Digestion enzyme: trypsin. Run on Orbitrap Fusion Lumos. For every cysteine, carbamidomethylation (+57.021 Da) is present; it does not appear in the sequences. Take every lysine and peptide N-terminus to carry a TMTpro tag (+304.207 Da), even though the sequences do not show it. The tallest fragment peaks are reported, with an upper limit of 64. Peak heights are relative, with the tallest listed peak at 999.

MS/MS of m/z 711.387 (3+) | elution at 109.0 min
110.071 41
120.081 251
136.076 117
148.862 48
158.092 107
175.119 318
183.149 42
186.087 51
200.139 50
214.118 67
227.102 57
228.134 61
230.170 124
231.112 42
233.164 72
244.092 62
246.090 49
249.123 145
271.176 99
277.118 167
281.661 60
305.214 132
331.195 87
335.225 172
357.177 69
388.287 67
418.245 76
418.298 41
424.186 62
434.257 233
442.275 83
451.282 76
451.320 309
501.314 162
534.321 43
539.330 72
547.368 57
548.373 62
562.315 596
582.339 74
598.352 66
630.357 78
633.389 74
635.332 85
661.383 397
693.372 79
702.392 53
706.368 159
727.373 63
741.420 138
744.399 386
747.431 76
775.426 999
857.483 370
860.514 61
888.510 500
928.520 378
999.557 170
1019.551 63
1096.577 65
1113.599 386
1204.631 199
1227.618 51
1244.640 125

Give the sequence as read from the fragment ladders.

Precursor m/z 711.387, charge 3+, neutral mass 2131.139 Da.

Series: y; read from: C-terminus; start: water plus a proton (19.018):
y1 175.119: +156.101 = R
y ion 501.314: +326.195 = an open gap
y ion 630.357: +129.043 = E
y ion 744.399: +114.042 = N
y ion 857.483: +113.084 = L/I
y ion 928.520: +71.037 = A
y ion 999.557: +71.037 = A
y ion 1113.599: +114.042 = N
y ion 1244.640: +131.041 = M
Remainder from the last y ion to MH+: 887.51 = an open gap

The b ladder begins at 1.007 (a proton) and is read from the N-terminus:
b1 434.257: +433.250 = E with the terminal +304.21
b2 562.315: +128.058 = Q
b3 661.383: +99.068 = V
b4 775.426: +114.043 = N
b5 888.510: +113.084 = L/I
b6 1019.551: +131.041 = M
b8 1204.631: +185.080 = a gap, perhaps A + N, or G + Q

Together the steps give EQVNLMNAALNE<gap 326.195>R, with each open stretch written as its mass. Each L may be isoleucine.

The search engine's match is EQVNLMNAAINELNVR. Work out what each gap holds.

326.195: LNV, 326.195 by calculation
Whole peptide: calculated 2131.138 Da, measured 2131.139.

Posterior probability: 99%
Assigned peaks: b4 at 775.426, b2 at 562.315, b5 at 888.510, b3 at 661.383, y10 at 1113.599, y6 at 744.399, y8 at 928.520, y7 at 857.483, y1 at 175.119, b1 at 434.257, b8 at 1204.631, y9 at 999.557, y4 at 501.314, intact tag at 305.214, y11 at 1244.640, y1-NH3 at 158.092, y5 at 630.357, a4 at 747.431, a3 at 633.389, int(INE) at 357.177, int(VN) at 214.118, y10-NH3 at 1096.577, y6-NH3 at 727.373, b6 at 1019.551, int(NE) at 244.092, a5 at 860.514, int(QV) at 228.134, y11-NH3 at 1227.618, int(NA) at 186.087, int(QV-CO) at 200.139, int(MN) at 246.090, a2 at 534.321